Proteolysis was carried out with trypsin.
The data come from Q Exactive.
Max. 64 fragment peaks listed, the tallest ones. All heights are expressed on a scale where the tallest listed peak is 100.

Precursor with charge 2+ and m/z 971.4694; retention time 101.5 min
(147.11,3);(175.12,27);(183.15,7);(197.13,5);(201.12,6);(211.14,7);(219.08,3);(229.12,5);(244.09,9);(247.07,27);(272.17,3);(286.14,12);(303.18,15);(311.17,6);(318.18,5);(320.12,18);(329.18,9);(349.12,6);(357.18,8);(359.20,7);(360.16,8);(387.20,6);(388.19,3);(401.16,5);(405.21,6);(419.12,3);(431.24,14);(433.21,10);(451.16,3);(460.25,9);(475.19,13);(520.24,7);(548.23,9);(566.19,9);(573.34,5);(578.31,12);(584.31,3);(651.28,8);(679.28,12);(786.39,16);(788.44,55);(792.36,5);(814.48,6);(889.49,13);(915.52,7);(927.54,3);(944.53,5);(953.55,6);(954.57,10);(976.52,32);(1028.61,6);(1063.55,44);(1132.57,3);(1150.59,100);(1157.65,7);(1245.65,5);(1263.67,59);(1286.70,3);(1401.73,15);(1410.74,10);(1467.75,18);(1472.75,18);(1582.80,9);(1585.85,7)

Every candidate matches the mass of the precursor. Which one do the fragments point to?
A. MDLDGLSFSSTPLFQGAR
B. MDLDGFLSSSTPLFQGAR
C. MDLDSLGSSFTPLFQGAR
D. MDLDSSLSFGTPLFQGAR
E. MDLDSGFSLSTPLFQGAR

B fits best. The matched b and y ions number 14 for A, 18 for B, 11 for C, 11 for D and 12 for E.

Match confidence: 0.99
Fragment matches: y1 (175.12), int PL-CO (183.15), int LS (201.12), int PL (211.14), a2 (219.08), int DL (229.12), b2 (247.07), int LDG (286.14), y3 (303.18), int GFL (318.18), int DGF (320.12), b3 (360.16), int DLDG (401.16), int GFLS (405.21), y4 (431.24), int LDGF (433.21), b4 (475.19), y5 (578.31), a6 (651.28), b6 (679.28), y7 (788.44), b7 (792.36), y8 (889.49), y9 (976.52), y10 (1063.55), y11-H2O (1132.57), y11 (1150.59), y12-H2O (1245.65), y12 (1263.67), y13 (1410.74), y14 (1467.75), y15 (1582.80)
Looks chimeric with: ADGLLADEELTQLLTSPR/2 at m/z 971.51, with b3 (244.09), y2 (272.17), b4 (357.18), y3 (359.20), y4 (460.25), y5 (573.34), y7 (814.48), y8 (915.52), y9 (1028.61), y10 (1157.65), y11 (1286.70), y13 (1472.75), y14 (1585.85)